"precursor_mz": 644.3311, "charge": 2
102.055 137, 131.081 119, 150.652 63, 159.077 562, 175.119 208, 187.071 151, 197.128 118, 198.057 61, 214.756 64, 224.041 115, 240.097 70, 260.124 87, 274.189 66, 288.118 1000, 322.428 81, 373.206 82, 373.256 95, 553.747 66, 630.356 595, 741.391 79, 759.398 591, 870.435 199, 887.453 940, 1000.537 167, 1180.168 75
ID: TGEIQEGAEVVR (confidence 99%)
Modified residues: none
Calculated mass: 1286.6466 Da
Precursor error: +0.8 ppm
Share of listed intensity explained: 86%
Backbone bonds with an ion: 8 of 11
Organism: Bacillus subtilis
Measured neutral mass: 1286.648 Da
Order not fixed by the main ion series: T1-G2, G7-E9
Interpreted peaks: 288.12 = b3; 887.45 = y8; 630.36 = y6; 759.40 = y7; 159.08 = b2; 175.12 = y1; 870.44 = y8-17; 1000.54 = y9; 187.07 = int GE; 102.06 = immonium E; 131.08 = a2; 373.26 = y3; 260.12 = a3; 741.39 = y7-18; 274.19 = y2

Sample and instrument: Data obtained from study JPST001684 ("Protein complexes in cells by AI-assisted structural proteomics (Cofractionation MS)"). Taxonomy: Bacillus subtilis subsp. subtilis str. 168. Recorded for this sample: strain: 168. Peptides were produced with trypsin as the protease. MS used: Q Exactive.